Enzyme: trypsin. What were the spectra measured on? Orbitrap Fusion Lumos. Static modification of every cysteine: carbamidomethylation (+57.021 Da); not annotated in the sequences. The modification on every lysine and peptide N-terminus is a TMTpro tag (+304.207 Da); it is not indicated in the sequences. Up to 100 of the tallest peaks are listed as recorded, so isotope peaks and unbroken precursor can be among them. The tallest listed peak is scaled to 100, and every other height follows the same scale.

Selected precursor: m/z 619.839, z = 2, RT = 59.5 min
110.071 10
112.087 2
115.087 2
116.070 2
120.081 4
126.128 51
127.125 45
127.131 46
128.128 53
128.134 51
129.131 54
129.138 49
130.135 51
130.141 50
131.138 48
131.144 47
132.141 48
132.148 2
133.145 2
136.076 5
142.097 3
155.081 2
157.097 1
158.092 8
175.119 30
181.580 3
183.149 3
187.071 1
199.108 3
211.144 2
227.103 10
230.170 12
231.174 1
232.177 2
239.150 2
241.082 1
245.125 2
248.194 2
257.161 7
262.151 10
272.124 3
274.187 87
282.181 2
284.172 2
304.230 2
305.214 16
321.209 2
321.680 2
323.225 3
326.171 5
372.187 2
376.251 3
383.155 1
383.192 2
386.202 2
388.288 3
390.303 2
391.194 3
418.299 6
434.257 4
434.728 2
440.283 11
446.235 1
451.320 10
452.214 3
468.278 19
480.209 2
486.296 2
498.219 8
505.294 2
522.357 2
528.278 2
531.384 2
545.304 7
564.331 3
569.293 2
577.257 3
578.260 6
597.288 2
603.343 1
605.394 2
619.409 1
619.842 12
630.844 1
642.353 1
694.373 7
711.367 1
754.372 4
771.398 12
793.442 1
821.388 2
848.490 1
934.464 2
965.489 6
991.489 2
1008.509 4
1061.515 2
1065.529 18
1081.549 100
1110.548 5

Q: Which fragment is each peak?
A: [(175.119, "y1 +R"), (274.187, "y2 +V"), (446.235, "y4 +GD"), (545.304, "y5 +V"), (771.398, "y7 +PE"), (386.202, "y7++"), (468.278, "b1 +Y"), (694.373, "b3 +PE"), (793.442, "b4 +V"), (965.489, "b6 +GD"), (158.092, "y1-NH3"), (257.161, "y2-NH3"), (372.187, "y3-NH3"), (528.278, "y5-NH3"), (754.372, "y7-NH3"), (440.283, "a1"), (619.842, "parent++"), (272.124, "int. VGD"), (326.171, "int. PEV"), (383.192, "int. PEVG"), (498.219, "int. PEVGD"), (597.288, "int. PEVGDV"), (112.087, "imm R-NH3"), (136.076, "imm Y"), (305.214, "tag ion"), (126.128, "tag reporter"), (127.125, "tag reporter"), (127.131, "tag reporter"), (128.128, "tag reporter"), (128.134, "tag reporter"), (129.131, "tag reporter"), (129.138, "tag reporter"), (130.135, "tag reporter"), (130.141, "tag reporter"), (131.138, "tag reporter"), (131.144, "tag reporter"), (132.141, "tag reporter"), (132.148, "tag reporter"), (133.145, "tag reporter")]

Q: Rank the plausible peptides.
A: YPEVGDVR
Confidence: 0.95

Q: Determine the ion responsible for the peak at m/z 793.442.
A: m/z 793.442 corresponds to b4, i.e. the first 4 residues (YPEV), charge 1+.

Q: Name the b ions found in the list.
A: b1, b3, b4 and b6.

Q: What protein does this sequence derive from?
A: Transmembrane protein 43 (Tmem43, Q9DBS1), residues 233 to 240.

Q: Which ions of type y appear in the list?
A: y1, y2, y4, y5 and y7.